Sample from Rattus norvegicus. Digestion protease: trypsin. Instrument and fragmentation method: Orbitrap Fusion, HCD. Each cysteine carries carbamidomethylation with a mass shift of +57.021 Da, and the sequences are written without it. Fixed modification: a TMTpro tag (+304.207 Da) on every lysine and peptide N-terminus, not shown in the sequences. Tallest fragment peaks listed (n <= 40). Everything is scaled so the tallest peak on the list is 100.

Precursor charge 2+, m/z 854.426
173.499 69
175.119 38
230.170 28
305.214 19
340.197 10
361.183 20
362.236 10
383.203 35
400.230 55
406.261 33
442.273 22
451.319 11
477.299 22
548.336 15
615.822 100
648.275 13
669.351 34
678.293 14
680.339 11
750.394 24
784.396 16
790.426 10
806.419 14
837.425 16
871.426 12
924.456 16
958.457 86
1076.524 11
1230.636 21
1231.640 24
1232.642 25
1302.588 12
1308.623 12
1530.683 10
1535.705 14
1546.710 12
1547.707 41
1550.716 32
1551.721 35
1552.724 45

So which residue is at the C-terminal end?
Residue: arginine (R).

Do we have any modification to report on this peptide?
No, none.

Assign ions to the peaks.
| m/z | ion |
|---|---|
| 175.119 | y1 |
| 400.230 | y3 |
| 784.396 | y7 |
| 871.426 | y8 |
| 958.457 | y9 |
| 1302.588 | y13 |
| 406.261 | b1 |
| 477.299 | b2 |
| 548.336 | b3 |
| 750.394 | b5 |
| 837.425 | b6 |
| 924.456 | b7 |
| 1308.623 | b11 |
| 383.203 | y3-NH3 |
| 305.214 | tag ion |

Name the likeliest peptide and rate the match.
TAASDSSPTGEPQR
Estimated confidence: high